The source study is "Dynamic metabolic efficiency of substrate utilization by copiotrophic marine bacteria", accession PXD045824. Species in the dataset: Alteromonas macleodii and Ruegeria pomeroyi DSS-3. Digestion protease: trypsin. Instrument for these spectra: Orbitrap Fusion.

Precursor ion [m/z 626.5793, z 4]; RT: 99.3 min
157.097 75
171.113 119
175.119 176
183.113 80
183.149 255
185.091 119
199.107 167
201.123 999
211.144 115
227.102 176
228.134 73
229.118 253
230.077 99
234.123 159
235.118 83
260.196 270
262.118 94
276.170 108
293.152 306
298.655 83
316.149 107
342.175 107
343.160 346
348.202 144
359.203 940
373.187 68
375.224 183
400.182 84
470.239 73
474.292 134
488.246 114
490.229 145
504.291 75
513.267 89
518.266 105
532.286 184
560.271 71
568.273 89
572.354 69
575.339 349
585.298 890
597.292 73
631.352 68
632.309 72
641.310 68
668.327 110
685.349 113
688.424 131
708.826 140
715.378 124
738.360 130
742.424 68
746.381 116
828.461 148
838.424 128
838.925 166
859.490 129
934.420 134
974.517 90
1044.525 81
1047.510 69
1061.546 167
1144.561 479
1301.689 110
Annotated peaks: y1 +R (175.119), y3 +PS (359.203), y4 +E (488.246), y5 +P (585.298), y5++ (293.152), y8 +GYE (934.420), y9 +I (1047.510), y10 +P (1144.561), y11++ +H (641.310), y13++ +PI (746.381), y15++ +PS (838.424), b2 +DL (229.118), b3 +N (343.160), b4 +F (490.229), b6 +KP (715.378), b7 +I (828.461), y3-NH3 (342.175), y4-H2O (470.239), y5-NH3 (568.273), y11-H2O++ (632.309), a2 (201.123), int(PS-CO) (157.097), int(PI-CO) (183.149), int(PS) (185.091), int(EP-CO) (199.107), int(PI) (211.144), int(EP) (227.102), int(LN) (228.134), int(NF-CO) (234.123), int(HP) (235.118), int(NF) (262.118), int(FK) (276.170), int(PIH) (348.202), int(PSPIH) (532.286), int(PIGYE) (560.271), y15++ M+1 (838.925)
Assignment: DLNFKPIPSPIHPIGYEPEPSR
Probability correct: 99%
Theoretical neutral mass: 2502.2907 Da | Organism: Ruegeria pomeroyi
Likely interfering peptide: VADNITAMSDGNLTVDLK (3+), giving b2 (171.113), y2 (260.196), y3 (375.224), b4 (400.182), y4 (474.292), b5 (513.267), y5 (575.339), b7 (685.349), y6 (688.424), y8 (859.490), y9 (974.517), y10 (1061.546)